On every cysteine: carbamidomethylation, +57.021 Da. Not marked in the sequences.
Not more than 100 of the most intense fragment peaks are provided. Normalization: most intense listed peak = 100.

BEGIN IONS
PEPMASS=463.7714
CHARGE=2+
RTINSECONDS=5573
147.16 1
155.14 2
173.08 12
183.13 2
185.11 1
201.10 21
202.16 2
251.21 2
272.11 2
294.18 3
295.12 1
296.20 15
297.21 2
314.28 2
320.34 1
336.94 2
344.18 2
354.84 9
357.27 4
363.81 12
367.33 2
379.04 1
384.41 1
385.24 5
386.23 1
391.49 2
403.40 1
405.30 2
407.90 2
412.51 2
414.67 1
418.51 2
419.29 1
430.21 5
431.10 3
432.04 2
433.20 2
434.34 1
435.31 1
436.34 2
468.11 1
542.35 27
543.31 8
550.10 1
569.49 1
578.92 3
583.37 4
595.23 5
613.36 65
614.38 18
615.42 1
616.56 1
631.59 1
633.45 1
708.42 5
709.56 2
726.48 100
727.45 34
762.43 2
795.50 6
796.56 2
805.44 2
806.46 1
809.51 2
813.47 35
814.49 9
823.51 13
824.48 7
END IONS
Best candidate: LSLATFFK, probability 0.99
Modifications: none
Theoretical neutral mass: 925.5273 Da
Mass error: +1.0 ppm
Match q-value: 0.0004
Protein: Uncharacterized protein mhp246 (mhp246, P0C0K2)
Neutral mass: 925.528 Da
Order not fixed by the main ion series: T5-F6, F7-K8
Peak identities: y2 = 294.18, y4 = 542.35, y5 = 613.36, y6 = 726.48, y6²⁺ = 363.81, y7 = 813.47, b2 = 201.10, b3 = 314.28, b4 = 385.24, y6-H2O = 708.42, y6-H2O²⁺ = 354.84, y7-H2O = 795.50, b3-H2O = 296.20, b4-H2O = 367.33, b7-H2O = 762.43, a2 = 173.08, a4 = 357.27, b4 isotope = 386.23, y4 isotope = 543.31, y5 isotope = 614.38, y6-H2O isotope = 709.56, y6 isotope = 727.45, y7-H2O isotope = 796.56, y7 isotope = 814.49

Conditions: Species in the dataset: Mesomycoplasma hyopneumoniae 232 and Mycoplasma feriruminatoris. Sample details: strain: 232; material: cells; medium: Hayflick medium without glucose with 0.5% sodium pyruvate; time: 48 h growth. Digest: trypsin. These are CID spectra acquired on LTQ Orbitrap Velos. Fragment tolerance: 0.5 m/z.